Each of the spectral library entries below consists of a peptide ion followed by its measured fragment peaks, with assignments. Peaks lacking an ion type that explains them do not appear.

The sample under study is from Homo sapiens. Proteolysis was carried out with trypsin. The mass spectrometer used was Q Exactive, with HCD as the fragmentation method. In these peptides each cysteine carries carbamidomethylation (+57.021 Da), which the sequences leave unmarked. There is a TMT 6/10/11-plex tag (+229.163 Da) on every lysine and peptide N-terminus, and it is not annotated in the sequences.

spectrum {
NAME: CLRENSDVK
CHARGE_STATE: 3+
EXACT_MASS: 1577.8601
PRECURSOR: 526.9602
peak_mz,Relative,ion
230.170,86,cleaved tag
330.196,11,b(3)^2+
362.206,10,a(1)
376.276,100,y(1)
390.201,36,b(1)
475.344,81,y(2)
503.285,20,b(2)
521.286,9,precursor-NH3^3+
552.769,84,b(7)^2+
590.370,22,y(3)
602.302,7,b(8)^2+
642.359,34,b(3)-NH3
677.403,15,y(4)
771.402,21,b(4)-NH3
791.446,10,y(5)
885.446,9,b(5)-NH3
920.488,8,y(6)
1087.504,16,b(7)-NH3
1104.527,20,b(7)
}
Confidence: 99%

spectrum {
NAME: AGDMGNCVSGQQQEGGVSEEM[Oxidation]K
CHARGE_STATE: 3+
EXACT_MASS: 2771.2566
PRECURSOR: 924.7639
peak_mz,Relative,ion
230.170,100,cleaved tag
273.119,7,int SGQ
376.274,27,y(1)
401.176,5,int SGQQ
459.312,16,y(2)-CH4SO
473.255,53,b(3)
588.354,13,y(3)-CH4SO
604.296,28,b(4)
661.315,13,b(5)
717.395,28,y(4)-CH4SO
775.359,49,b(6)
804.430,57,y(5)-CH4SO
907.394,16,a(7)
935.390,68,b(7)
960.521,7,y(7)-CH4SO
1006.465,20,a(8)
1017.541,32,y(8)-CH4SO
1034.457,52,b(8)
1103.474,5,b(9)-H2O
1121.492,26,b(9)
1146.582,24,y(9)-CH4SO
1178.511,14,b(10)
1306.568,24,b(11)
1434.626,6,b(12)
}
Confidence: 99%

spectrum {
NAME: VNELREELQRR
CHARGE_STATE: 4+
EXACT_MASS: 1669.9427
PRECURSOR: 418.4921
peak_mz,Relative,ion
157.108,7,y(1)-H2O
158.092,9,y(1)-NH3
175.119,73,y(1)
230.170,53,cleaved tag
286.685,32,y(4)^2+
301.244,25,a(1)
314.194,13,y(2)-NH3
329.238,49,b(1)
351.207,16,y(5)^2+
367.216,100,y(8)^3+
406.722,4,y(6)-H2O^2+
415.286,8,a(2)
415.728,29,y(6)^2+
421.258,8,b(5)^2+
442.252,22,y(3)-NH3
443.281,74,b(2)
448.244,10,y(10)^3+
485.264,22,y(7)-NH3^2+
528.275,15,int ELRE
541.811,17,y(8)-NH3^2+
544.329,46,a(3)
550.300,29,b(7)^2+
555.297,10,b(3)-NH3
555.337,8,y(4)-NH3
572.324,64,b(3)
606.331,8,y(9)-NH3^2+
663.348,19,y(10)-NH3^2+
671.863,9,y(10)^2+
813.422,7,y(6)-NH3
}
Confidence: 99%